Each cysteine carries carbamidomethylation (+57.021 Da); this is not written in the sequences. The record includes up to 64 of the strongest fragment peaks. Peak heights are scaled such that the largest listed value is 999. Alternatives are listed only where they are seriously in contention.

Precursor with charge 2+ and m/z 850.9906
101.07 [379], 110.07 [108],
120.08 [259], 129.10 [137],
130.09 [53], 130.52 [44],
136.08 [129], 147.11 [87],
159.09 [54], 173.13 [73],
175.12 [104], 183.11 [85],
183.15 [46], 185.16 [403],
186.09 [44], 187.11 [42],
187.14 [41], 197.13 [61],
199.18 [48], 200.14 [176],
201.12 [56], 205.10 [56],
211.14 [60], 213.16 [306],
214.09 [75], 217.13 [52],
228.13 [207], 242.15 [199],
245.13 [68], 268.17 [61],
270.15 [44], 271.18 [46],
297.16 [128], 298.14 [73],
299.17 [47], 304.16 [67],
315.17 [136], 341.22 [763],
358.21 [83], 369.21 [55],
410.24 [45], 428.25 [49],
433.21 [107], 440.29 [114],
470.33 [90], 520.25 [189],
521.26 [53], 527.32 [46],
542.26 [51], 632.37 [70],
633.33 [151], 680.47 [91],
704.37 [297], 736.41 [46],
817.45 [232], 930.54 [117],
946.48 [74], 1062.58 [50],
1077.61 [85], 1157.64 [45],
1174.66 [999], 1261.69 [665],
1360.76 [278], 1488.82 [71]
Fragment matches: imm(Q) 101.07, imm(F) 120.08, internal-LS-28 173.13, y1 175.12, internal-LS-18 183.11, a2 185.16, internal-VS 187.11, internal-QV-28 200.14, internal-LS 201.12, b2 213.16, internal-PF-28 217.13, internal-QV 228.13, internal-IQ 242.15, internal-PF 245.13, internal-QVS-18 297.16, internal-QVS 315.17, b3 341.22, internal-PFL 358.21, internal-IQVS 428.25, y4 433.21, b4 440.29, y5 520.25, b5 527.32, y6 633.33, y7 704.37, y8 817.45, y9 930.54, y10 1077.61, y11-17 1157.64, y11 1174.66, y12 1261.69, y13 1360.76, y14 1488.82
Sequence: VIQVSPFLLALSGNSR
Match probability: 0.99
Also possible: -
Formula: C77H129N21O22; Calculated monoisotopic mass: 1699.9621 Da; Bonds covered: 12 of 15; From protein: Ribonuclease P protein subunit p14 (RPP14, O95059); Measured neutral mass: 1699.967 Da

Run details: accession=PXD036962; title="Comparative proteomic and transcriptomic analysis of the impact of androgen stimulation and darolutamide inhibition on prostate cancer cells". The sample was prepared from Homo sapiens. Recorded for this sample: strain: VCaP; material: prostate cancer cell line. Proteolytic enzyme: trypsin. Instrument = Q Exactive Plus; fragmentation = HCD.